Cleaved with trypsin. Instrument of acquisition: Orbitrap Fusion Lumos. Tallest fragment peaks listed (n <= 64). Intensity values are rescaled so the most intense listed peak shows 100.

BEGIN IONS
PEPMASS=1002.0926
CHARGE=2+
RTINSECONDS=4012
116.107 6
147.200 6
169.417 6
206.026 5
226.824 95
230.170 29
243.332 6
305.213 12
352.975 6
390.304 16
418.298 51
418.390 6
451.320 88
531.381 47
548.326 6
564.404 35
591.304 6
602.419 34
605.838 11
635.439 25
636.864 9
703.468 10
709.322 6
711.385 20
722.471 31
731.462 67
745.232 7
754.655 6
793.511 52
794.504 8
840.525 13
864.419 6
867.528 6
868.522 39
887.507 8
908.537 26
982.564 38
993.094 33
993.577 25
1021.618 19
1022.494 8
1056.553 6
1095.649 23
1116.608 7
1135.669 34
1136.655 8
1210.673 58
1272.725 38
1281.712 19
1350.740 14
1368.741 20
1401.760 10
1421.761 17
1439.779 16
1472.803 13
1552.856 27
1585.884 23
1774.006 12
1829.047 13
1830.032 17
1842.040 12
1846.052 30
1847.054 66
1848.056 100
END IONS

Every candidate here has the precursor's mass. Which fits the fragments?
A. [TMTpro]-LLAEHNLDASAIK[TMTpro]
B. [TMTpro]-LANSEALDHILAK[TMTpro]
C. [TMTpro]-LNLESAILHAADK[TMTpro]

Option A. How many b and y ions does each candidate match? 27 for A, 6 for B and 4 for C.

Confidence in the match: 99%
Labelled peaks:
451.320: y1
564.404: y2
635.439: y3
722.471: y4
793.511: y5
908.537: y6
1021.618: y7
1135.669: y8
1272.725: y9
636.864: y9²⁺
1401.760: y10
1472.803: y11
1585.884: y12
418.298: b1
531.381: b2
602.419: b3
731.462: b4
868.522: b5
982.564: b6
1095.649: b7
548.326: b7²⁺
1210.673: b8
605.838: b8²⁺
1281.712: b9
1368.741: b10
1439.779: b11
1552.856: b12
1350.740: b10-H2O
1421.761: b11-H2O
711.385: b11-H2O²⁺
390.304: a1
703.468: a4
840.525: a5
993.094: p-H2O²⁺
993.577: p-NH3²⁺
305.213: whole tag